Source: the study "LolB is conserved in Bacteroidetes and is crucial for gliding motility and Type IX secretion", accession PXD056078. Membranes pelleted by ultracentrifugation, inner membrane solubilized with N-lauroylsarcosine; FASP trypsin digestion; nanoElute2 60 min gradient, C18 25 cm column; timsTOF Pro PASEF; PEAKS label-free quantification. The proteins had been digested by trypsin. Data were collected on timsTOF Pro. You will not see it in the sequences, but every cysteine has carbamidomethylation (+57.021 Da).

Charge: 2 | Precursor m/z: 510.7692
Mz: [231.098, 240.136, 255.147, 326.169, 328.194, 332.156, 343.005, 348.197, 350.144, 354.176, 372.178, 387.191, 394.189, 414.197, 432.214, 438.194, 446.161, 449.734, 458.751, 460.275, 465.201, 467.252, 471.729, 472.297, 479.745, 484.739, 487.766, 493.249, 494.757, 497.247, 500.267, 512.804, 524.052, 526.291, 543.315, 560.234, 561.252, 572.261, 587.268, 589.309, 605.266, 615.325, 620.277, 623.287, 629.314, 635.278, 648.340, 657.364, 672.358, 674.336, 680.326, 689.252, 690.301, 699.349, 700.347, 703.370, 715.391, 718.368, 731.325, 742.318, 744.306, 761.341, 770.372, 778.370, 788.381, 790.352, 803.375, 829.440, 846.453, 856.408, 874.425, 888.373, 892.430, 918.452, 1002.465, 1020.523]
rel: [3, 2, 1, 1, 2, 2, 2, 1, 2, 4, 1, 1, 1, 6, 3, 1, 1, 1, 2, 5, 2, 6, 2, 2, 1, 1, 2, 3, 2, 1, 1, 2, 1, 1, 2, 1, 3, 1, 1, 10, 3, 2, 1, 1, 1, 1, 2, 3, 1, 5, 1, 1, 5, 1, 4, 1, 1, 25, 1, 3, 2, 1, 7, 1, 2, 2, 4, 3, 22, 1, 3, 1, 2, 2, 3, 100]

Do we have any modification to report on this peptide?
No, there is none to report.

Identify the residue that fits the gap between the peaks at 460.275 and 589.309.
A difference of 129.034 is observed; it matches glutamate (E), residue mass 129.043.

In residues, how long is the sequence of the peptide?
A total of 9 residues.

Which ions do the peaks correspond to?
{"y4": 460.28, "y5 +E": 589.31, "y6 +E": 718.37, "y7 +K": 846.45, "y8++ +S": 467.25, "b4": 432.21, "b5 +E": 561.25, "b6 +I": 674.34, "b7 +E": 803.38, "b8 +A": 874.43, "y6-H2O": 700.35, "y7-NH3": 829.44, "b4-H2O": 414.20, "b8-H2O": 856.41, "prec": 1020.52, "internal-EEI": 372.18, "internal-KEE": 387.19}

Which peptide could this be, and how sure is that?
SSKEEIEAK
Match confidence: probable, 90%
Other contenders: none close

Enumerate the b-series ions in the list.
b4, b5, b6, b7 and b8.

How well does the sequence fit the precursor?
Since the calculated m/z is 510.7640, the error works out to +10.1 ppm.